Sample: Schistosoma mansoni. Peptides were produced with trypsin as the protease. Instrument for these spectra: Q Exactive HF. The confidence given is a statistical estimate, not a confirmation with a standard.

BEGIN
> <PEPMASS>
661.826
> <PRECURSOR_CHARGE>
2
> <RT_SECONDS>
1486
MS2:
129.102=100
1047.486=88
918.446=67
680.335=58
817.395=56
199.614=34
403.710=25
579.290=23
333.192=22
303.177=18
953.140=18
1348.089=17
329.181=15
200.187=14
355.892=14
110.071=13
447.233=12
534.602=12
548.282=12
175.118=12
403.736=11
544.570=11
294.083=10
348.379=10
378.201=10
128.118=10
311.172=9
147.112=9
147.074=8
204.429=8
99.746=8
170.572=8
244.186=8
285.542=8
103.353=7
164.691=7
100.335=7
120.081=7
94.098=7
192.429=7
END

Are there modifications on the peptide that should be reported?
No modification to report.

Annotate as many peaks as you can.
175.118 → y1
303.177 → y2
579.290 → y4
680.335 → y5
817.395 → y6
918.446 → y7
1047.486 → y8
110.071 → imm H
120.081 → imm F

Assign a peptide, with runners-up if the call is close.
FKETHTFEQR
Estimated confidence: 99%